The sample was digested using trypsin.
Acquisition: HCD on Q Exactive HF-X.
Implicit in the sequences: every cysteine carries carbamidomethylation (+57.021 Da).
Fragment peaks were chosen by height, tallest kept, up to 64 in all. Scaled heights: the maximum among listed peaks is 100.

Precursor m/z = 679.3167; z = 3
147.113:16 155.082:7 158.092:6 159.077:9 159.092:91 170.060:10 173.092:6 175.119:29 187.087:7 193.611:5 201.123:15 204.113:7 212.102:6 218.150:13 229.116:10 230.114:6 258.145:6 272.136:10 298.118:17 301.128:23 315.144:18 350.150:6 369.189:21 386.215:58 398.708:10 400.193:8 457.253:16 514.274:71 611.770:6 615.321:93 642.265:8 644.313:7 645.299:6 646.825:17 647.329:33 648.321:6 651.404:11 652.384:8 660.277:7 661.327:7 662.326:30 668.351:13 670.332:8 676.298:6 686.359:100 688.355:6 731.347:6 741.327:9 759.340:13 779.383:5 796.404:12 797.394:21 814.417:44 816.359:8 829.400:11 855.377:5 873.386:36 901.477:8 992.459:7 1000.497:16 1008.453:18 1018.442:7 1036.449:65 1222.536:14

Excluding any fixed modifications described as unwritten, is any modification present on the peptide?
No.

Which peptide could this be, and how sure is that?
YHGGGTSVGGYWQATGAPGGR
Match confidence: 99%

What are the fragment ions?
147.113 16 n/a
155.082 7 int. PG
158.092 6 y1-NH3+
159.077 9 int. GT
159.092 91 imm(W)
170.060 10 n/a
173.092 6 int. AT
175.119 29 y1+
187.087 7 n/a
193.611 5 y4++
201.123 15 n/a
204.113 7 n/a
212.102 6 int. PGG
218.150 13 n/a
229.116 10 n/a
230.114 6 int. ATG
258.145 6 n/a
272.136 10 y3-NH3+
298.118 17 n/a
301.128 23 b2+
315.144 18 int. WQ
350.150 6 int. YW
369.189 21 y4-NH3+
386.215 58 y4+
398.708 10 y9-H2O++
400.193 8 n/a
457.253 16 y5+
514.274 71 y6+
611.770 6 b12++
615.321 93 y7+
642.265 8 b7-H2O+
644.313 7 n/a
645.299 6 n/a
646.825 17 n/a
647.329 33 n/a
648.321 6 n/a
651.404 11 n/a
652.384 8 n/a
660.277 7 b7+
661.327 7 n/a
662.326 30 n/a
668.351 13 y8-H2O+
670.332 8 n/a
676.298 6 n/a
686.359 100 y8+
688.355 6 n/a
731.347 6 a8+
741.327 9 b8-H2O+
759.340 13 b8+
779.383 5 n/a
796.404 12 y9-H2O+
797.394 21 y9-NH3+
814.417 44 y9+
816.359 8 b9+
829.400 11 n/a
855.377 5 b10-H2O+
873.386 36 b10+
901.477 8 n/a
992.459 7 n/a
1000.497 16 y10+
1008.453 18 a11+
1018.442 7 b11-H2O+
1036.449 65 b11+
1222.536 14 b12+

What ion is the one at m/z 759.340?
m/z 759.340 represents b8+, namely the first 8 residues (YHGGGTSV), charge 1+.